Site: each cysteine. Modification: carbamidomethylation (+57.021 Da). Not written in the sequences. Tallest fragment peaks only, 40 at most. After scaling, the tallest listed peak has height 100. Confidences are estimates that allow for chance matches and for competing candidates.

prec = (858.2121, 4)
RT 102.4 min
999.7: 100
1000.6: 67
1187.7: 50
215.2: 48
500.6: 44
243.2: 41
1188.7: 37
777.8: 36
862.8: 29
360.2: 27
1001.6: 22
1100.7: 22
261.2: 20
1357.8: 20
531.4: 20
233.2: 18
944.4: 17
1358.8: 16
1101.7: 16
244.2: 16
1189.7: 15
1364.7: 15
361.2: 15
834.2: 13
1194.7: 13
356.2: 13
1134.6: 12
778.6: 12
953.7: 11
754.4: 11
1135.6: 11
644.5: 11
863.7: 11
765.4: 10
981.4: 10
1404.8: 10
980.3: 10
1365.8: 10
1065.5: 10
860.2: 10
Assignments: 531.4: y5; 644.5: y6; 999.7: y9; 500.6: y9^2; 1100.7: y10; 1187.7: y11; 1357.8: y13; 243.2: b2; 765.4: b6; 1404.8: b11; 980.3: b16^2; 1065.5: b18^2; 215.2: a2; 1000.6: y9+i; 1101.7: y10+i; 1188.7: y11+i; 1358.8: y13+i
Leading candidate: EIYPYVIQELRPTLNELGISTPEELGLDKV isolated at M+1, very low
Precursor neutral mass: 3428.819 Da (M+1 peak)

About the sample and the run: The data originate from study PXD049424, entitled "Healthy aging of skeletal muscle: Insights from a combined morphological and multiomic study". The sample derives from Homo sapiens. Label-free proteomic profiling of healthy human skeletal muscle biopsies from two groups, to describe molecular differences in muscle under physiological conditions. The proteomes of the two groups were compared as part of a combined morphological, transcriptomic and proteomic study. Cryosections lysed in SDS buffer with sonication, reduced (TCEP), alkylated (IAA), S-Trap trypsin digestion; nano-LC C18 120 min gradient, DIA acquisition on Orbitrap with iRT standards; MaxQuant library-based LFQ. Sample conditions: material: skeletal muscle biopsy; clinical group: healthy (no neuromuscular disorder); extract: whole tissue protein lysate, tryptic digest. Enzyme: trypsin. The instrument was Orbitrap Fusion Lumos, and the fragmentation method was HCD. Low-resolution MS/MS; allow 0.5 m/z on fragment masses.